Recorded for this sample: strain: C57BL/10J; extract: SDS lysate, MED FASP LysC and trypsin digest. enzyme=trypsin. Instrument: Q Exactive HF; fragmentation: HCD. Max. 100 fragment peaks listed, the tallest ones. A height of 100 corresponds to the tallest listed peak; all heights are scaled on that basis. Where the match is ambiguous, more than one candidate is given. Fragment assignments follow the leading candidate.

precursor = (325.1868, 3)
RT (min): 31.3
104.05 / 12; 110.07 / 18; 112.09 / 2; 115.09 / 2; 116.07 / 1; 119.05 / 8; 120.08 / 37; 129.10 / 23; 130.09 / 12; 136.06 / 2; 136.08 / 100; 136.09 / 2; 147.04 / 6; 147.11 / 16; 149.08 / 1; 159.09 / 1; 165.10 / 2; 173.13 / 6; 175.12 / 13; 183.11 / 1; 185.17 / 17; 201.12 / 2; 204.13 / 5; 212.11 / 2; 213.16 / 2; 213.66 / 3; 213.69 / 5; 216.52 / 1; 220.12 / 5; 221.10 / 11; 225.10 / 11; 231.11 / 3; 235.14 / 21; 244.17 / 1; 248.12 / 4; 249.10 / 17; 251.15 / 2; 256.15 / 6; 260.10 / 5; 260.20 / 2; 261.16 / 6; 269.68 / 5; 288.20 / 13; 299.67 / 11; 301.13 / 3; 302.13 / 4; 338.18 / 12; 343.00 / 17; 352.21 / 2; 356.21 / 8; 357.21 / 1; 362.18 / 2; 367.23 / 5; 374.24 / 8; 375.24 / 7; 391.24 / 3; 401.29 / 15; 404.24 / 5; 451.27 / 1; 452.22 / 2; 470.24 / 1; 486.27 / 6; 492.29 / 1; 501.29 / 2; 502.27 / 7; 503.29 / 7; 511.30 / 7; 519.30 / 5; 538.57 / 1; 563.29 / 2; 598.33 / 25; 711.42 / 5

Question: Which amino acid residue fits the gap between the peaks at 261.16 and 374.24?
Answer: Difference 113.08, in line with leucine or isoleucine (L/I) (residue mass 113.08).

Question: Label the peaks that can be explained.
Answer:
y1 +K: 147.11
y2 +N: 261.16
y3 +L: 374.24
y4 +H: 511.30
y4²⁺: 256.15
y5 +S: 598.33
y5²⁺: 299.67
y6 +I: 711.42
y6²⁺: 356.21
y1-H2O: 129.10
y1-NH3: 130.09
y3-NH3: 357.21
a2: 235.14
int(IS-CO): 173.13
int(IS-H2O): 183.11
int(VI-CO): 185.17
int(IS): 201.12
int(VI): 213.16
int(SH): 225.10
int(HL): 251.15
int(ISH): 338.18
int(ISHL): 451.27
int(SHLN): 452.22
imm H: 110.07
imm Y: 136.08

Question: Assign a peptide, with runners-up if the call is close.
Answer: YVISHLNK
Reliability: very strong

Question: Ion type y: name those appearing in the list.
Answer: y1, y2, y3, y4, y5 and y6.

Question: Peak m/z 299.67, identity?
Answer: The signal at m/z 299.67 corresponds to y5²⁺, namely the last 5 residues (SHLNK), charge 2+.

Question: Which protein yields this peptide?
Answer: Rho GTPase-activating protein 35 (Arhgap35, Q91YM2), residues 1374 to 1381.